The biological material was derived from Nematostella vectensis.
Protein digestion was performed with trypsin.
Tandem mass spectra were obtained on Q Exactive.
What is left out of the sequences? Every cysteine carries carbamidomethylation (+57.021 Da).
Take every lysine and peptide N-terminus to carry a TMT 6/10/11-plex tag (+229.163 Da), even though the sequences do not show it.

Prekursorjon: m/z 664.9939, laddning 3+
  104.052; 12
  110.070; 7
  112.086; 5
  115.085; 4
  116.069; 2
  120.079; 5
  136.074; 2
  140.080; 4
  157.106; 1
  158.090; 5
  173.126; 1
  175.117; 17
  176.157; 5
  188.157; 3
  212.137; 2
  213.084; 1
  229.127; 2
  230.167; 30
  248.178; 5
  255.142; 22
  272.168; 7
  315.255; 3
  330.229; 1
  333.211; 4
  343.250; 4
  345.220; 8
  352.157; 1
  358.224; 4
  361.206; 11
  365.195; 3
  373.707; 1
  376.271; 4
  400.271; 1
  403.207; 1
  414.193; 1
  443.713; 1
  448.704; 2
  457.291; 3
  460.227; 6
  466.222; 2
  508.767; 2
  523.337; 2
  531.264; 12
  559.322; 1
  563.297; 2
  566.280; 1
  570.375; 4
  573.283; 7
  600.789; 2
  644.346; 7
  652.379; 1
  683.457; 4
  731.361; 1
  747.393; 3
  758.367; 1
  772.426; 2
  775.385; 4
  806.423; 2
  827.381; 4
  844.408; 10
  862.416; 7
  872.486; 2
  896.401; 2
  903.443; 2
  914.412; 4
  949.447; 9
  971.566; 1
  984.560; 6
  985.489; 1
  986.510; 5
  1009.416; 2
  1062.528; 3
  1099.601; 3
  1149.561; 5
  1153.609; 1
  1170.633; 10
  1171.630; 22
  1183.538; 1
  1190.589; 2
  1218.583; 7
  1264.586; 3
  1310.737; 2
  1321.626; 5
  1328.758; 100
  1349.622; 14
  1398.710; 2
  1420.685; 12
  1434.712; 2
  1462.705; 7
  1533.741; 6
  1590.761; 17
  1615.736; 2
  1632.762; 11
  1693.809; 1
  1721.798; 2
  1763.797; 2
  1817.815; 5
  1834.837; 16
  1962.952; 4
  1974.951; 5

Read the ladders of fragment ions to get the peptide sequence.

Precursor: m/z 664.9939; charge: 3+; neutral mass: 1991.960 Da.

Reading the y ions from the C-terminus, with water plus a proton (19.018) as the start:
y1 175.117: +156.099 = R
y2 272.168: +97.051 = P
y3 403.207: +131.039 = M
y4 460.227: +57.020 = G
y5 531.264: +71.037 = A
y6 644.346: +113.082 = L/I
y7 775.385: +131.039 = M
y8 862.416: +87.031 = S
y9 949.447: +87.031 = S
y10 1062.528: +113.081 = L/I
y11 1149.561: +87.033 = S
y12 1264.586: +115.025 = D
y13 1420.685: +156.099 = R
y15 1632.762: +212.077 = perhaps D + P (order unknown)
Subtract the last y ion from the whole peptide (MH+): 360.21 = M with the terminal +229.16

Stepping through the b ions from the N-terminus, beginning from a proton (1.007):
b1 361.206: +360.199 = M with the terminal +229.16
b3 573.283: +212.077 = perhaps D + P (order unknown)
b5 844.408: +271.125 = perhaps D + R (order unknown)
b? 1218.583: +374.175 = a gap of unknown composition
b? 1349.622: +131.039 = M
b? 1462.705: +113.083 = L/I
b? 1533.741: +71.036 = A
b? 1590.761: +57.020 = G
b? 1721.798: +131.037 = M
What is left from the last b ion to MH+ less water: 253.16 = perhaps P + R (order unknown)

Result: M<gap 212.077>RDSLSSMLAGMPR, incomplete where a mass is shown. L is written for L/I.

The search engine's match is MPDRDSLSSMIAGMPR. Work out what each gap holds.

212.077: PD, 212.080 by calculation
Peptide mass: 1991.979 Da (calculated).

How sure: confident
Explained peaks: 230.167 -> intact tag, 255.142 -> y2-NH3, 1590.761 -> b13, 175.117 -> y1, 1349.622 -> b10, 104.052 -> imm M, 1420.685 -> y13, 531.264 -> y5, 1632.762 -> y15, 361.206 -> b1, 844.408 -> b5, 949.447 -> y9, 1462.705 -> b11, 644.346 -> y6, 272.168 -> y2, 1218.583 -> b9, 862.416 -> y8, 573.283 -> b3, 1533.741 -> b12, 460.227 -> y4, 1321.626 -> a10, 158.090 -> y1-NH3, 112.086 -> imm R-NH3, 1149.561 -> y11, 914.412 -> b6-NH3, 775.385 -> y7, 827.381 -> b5-NH3, 333.211 -> a1, 365.195 -> b4 2+, 1062.528 -> y10, 1264.586 -> y12, 466.222 -> b6 2+, 1434.712 -> a11, 1721.798 -> b14, 1190.589 -> a9, 600.789 -> b9-H2O 2+, 1615.736 -> y15-NH3, 414.193 -> b5-NH3 2+, 1693.809 -> a14, 157.106 -> y1-H2O, 213.084 -> internal-PD, 566.280 -> b8 2+, 758.367 -> y7-NH3, 403.207 -> y3